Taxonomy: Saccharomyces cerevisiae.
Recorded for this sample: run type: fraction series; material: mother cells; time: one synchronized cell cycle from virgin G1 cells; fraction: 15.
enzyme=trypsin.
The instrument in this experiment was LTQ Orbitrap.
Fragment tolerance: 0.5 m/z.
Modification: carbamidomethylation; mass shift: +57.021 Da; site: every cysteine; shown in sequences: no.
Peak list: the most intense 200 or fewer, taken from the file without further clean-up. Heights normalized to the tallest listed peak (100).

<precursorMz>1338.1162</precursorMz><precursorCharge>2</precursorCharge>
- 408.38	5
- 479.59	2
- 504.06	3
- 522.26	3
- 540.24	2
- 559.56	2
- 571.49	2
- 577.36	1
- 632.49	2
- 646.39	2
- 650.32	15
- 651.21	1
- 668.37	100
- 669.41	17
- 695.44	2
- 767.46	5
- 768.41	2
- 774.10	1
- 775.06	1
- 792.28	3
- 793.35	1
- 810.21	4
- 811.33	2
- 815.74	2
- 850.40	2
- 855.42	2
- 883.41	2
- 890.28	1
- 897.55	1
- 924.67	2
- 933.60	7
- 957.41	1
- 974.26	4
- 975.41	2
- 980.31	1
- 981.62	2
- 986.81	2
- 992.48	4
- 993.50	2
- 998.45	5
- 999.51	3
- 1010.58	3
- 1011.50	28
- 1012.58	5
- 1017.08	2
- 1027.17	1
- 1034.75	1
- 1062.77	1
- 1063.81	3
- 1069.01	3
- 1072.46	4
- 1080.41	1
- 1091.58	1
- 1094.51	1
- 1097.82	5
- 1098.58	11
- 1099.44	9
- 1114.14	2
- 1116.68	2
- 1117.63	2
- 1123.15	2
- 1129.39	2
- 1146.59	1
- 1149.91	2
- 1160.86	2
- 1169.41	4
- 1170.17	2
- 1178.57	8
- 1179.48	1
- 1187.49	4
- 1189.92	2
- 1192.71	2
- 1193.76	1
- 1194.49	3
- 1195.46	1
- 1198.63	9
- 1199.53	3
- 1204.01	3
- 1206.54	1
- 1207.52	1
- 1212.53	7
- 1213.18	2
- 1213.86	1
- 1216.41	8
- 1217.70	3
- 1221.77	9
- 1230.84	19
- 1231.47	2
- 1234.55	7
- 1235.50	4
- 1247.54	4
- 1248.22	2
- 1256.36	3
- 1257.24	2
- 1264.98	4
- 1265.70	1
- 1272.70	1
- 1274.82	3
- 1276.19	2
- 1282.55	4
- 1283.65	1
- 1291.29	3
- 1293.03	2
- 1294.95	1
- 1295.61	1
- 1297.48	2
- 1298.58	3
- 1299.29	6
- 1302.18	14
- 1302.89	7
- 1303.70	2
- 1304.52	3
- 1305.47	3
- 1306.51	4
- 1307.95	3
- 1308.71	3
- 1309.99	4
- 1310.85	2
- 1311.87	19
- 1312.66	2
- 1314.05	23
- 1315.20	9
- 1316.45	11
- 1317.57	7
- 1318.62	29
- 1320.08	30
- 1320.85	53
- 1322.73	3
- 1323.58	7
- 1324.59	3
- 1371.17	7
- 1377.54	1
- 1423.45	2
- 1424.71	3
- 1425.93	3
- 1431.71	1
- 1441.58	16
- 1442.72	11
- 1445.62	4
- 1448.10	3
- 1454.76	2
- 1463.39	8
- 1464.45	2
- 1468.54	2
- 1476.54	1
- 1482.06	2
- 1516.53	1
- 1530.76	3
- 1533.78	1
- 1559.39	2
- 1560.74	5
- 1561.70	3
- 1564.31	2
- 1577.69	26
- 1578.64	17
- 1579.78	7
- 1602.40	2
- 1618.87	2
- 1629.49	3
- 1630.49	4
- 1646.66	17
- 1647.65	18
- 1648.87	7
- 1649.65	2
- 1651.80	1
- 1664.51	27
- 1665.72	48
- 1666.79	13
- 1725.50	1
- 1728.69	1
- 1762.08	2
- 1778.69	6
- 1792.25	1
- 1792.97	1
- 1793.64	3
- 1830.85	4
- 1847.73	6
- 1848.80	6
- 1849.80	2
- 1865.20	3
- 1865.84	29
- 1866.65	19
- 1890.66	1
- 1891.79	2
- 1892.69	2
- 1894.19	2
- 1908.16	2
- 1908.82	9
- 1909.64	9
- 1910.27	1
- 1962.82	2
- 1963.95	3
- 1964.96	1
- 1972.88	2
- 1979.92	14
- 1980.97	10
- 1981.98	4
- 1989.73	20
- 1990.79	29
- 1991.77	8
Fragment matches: 650.32 is y6-H2O | 668.37 is y6 | 669.41 is y6 M+1 | 767.46 is y7 | 768.41 is y7 M+1 | 792.28 is b7-H2O | 810.21 is b7 | 811.33 is b7 M+1 | 992.48 is b9-H2O | 993.50 is b9-H2O M+1 | 1010.58 is b9 | 1011.50 is y9 | 1012.58 is y9 M+1 | 1098.58 is y10 | 1099.44 is y10 M+1 | 1194.49 is y11-H2O | 1212.53 is y11 | 1216.41 is b11-H2O | 1221.77 is b22^2+ or y22-H2O^2+ | 1230.84 is y22^2+ | 1234.55 is b11 | 1235.50 is b11 M+1 | 1318.62 is b12-NH3 | 1323.58 is y12-NH3 | 1324.59 is y12-NH3 M+1 | 1441.58 is y13 | 1442.72 is y13 M+1 | 1445.62 is b13-H2O | 1463.39 is b13 | 1464.45 is b13 M+1 | 1577.69 is b14 | 1646.66 is b15-H2O | 1664.51 is b15 | 1665.72 is y15 | 1666.79 is y15 M+1 | 1778.69 is y16 | 1865.84 is y17 | 1866.65 is y17 M+1 | 1908.82 is b17 | 1909.64 is b17 M+1 | 1979.92 is a18 | 1989.73 is b18-H2O | 1990.79 is b18-NH3 | 1991.77 is b18-NH3 M+1
Sequence: SQSQTYDSISHTQNSPFVPYSSSK
Reliability: 99%
PTMs: none | Calculated monoisotopic mass: 2674.2147 Da | Mass error: +1.2 ppm | Matched intensity: 52% | Backbone bonds with an ion: 10 of 23 | Protein: Casein kinase I homolog 3 (YCK3, P39962) | Species: Saccharomyces cerevisiae | Order not shown by the fragments: S1-Q2, S3-D7, S10-H11, T12-Q13, P16-F17, P19-K24